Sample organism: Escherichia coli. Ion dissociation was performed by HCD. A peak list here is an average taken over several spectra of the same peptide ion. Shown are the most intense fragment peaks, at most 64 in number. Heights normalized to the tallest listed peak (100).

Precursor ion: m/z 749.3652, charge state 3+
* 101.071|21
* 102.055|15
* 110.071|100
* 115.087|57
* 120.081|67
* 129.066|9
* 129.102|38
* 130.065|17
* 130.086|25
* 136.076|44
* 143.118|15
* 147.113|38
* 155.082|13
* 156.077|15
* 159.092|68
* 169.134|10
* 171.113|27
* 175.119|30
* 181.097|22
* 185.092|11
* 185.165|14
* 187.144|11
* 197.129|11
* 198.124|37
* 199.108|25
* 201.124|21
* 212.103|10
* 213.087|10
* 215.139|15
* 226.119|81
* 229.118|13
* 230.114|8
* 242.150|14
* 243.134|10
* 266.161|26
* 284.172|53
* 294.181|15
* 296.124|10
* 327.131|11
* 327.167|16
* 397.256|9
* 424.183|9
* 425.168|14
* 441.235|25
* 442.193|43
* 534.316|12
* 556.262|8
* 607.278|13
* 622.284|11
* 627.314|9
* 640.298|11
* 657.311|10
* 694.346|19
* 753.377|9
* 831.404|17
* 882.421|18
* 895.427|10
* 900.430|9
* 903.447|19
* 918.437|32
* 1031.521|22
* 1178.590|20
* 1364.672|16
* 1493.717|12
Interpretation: PQTDPTLEWFLSHC(+57.02)HIHK
Conf.: near certain, 99%
Runners-up: n/a
Mods: carbamidomethylation on C14 | Monoisotopic mass: 2245.0739 Da | Backbone bonds with an ion: 15 of 17 | Protein: DNA-binding transcriptional dual regulator CRP (crp, P0ACJ8) | Protein's organism: Escherichia coli
Ions assigned: y1 = 147.113, y2 = 284.172, y3 = 397.256, y4 = 534.316, y5 = 694.346, y6 = 831.404, y7 = 918.437, y8 = 1031.521, y9 = 1178.590, y10 = 1364.672, y11 = 1493.717, b2 = 226.119, b3 = 327.167, b4 = 442.193, b6 = 640.298, b7 = 753.377, b8 = 882.421, y1-H2O = 129.102, y1-NH3 = 130.086, y2-H2O = 266.161, y7-H2O = 900.430, b4-H2O = 424.183, b4-NH3 = 425.168, b6-H2O = 622.284, a2 = 198.124, internal-PT-CO = 171.113, internal-PT-H2O = 181.097, internal-DP-CO = 185.092, internal-TL-CO = 187.144, internal-TL-H2O = 197.129, internal-PT = 199.108, internal-LS = 201.124, internal-QT-H2O = 212.103, internal-DP = 213.087, internal-TL = 215.139, internal-QT = 230.114, internal-LE = 243.134, internal-PTLE = 441.235, internal-PTLEW = 627.314, imm Q = 101.071, imm E = 102.055, imm H = 110.071, imm F = 120.081, imm W = 159.092